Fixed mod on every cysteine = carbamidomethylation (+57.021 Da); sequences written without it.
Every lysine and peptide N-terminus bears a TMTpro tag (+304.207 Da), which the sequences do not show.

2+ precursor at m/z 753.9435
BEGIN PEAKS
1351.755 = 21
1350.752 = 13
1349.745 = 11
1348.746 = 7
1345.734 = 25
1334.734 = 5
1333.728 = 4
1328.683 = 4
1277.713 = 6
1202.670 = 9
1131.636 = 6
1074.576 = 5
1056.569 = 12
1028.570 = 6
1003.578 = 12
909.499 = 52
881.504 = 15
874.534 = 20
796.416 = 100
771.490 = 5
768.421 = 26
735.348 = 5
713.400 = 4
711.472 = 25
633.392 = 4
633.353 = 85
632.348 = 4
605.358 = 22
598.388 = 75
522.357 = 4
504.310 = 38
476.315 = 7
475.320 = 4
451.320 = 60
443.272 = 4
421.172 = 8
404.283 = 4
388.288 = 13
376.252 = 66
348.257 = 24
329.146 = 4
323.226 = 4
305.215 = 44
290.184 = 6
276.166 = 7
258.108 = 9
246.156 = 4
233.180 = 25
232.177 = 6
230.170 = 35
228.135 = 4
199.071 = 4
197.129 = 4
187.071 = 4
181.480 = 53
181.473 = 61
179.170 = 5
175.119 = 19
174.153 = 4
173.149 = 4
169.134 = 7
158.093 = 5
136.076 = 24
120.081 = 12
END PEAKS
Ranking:
  AQEYIFK (confidence 99%)
Modifications: only the fixed ones; Formula: C59[13C]14H113N11[15N]4O18; Calculated monoisotopic mass: 1505.8739 Da; Error: -1.0 ppm; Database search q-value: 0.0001; Measured neutral mass: 1505.872 Da; Order not fixed by the main ion series: none
Peaks accounted for: 451.32: y1; 598.39: y2; 711.47: y3; 874.53: y4; 1003.58: y5; 1131.64: y6; 376.25: b1; 504.31: b2; 633.35: b3; 796.42: b4; 909.50: b5; 1056.57: b6; 348.26: a1; 476.32: a2; 605.36: a3; 768.42: a4; 881.50: a5; 1028.57: a6; 258.11: internal QE; 421.17: internal QEY; 120.08: F immonium; 136.08: Y immonium; 305.22: intact tag

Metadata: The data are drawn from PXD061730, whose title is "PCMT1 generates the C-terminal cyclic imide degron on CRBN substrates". Species in the dataset: Homo sapiens and Mus musculus. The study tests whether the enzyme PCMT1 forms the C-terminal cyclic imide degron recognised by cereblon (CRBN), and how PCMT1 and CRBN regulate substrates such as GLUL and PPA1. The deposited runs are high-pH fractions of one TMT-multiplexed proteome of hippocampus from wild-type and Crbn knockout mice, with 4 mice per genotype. The sample: run type: fraction series; material: hippocampus; tmt channels: wild type and Crbn knockout mice (4 each); fraction: 14. The proteins had been digested by trypsin. Precursors were fragmented using HCD; instrument: Orbitrap Eclipse.